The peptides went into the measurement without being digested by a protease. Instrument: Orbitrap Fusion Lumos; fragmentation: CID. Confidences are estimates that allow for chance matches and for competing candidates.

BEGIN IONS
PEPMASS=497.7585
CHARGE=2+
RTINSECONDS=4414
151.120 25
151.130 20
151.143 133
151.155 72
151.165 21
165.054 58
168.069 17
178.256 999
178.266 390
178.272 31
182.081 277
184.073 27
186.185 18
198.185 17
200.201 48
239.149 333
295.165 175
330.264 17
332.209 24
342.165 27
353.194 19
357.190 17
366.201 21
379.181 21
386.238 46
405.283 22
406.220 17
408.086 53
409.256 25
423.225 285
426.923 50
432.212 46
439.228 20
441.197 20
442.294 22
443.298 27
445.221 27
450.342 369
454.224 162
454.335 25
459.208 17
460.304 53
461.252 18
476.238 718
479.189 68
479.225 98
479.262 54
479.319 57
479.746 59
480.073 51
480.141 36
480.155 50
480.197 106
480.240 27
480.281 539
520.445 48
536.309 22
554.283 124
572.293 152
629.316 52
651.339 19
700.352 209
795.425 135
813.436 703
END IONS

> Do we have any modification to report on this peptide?
No, there is none to report.

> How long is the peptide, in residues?
Length: 9 residues.

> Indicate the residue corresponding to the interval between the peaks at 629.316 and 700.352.
A difference of 71.036 is observed; it matches alanine (A), residue mass 71.037.

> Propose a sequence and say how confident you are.
ETIDLGALY
Reliability: 99%
Other possibilities: none

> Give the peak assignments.
b8	813.44
y4	423.23
y1	182.08
b7	700.35
y2	295.17
b5	572.29
b8-18	795.43
b5-18	554.28
b6	629.32
y5	536.31
y3	366.20
b4-18	441.20
y6	651.34
b4	459.21

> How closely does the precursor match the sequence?
Error +0.6 ppm vs. calculated m/z 497.7582.

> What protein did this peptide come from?
Pleckstrin (PLEK, P08567), residues 122 to 130.

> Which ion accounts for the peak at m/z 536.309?
The annotation at m/z 536.309 is y5, which stands for the last 5 residues (LGALY), charge 1+.

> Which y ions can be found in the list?
y1, y2, y3, y4, y5 and y6.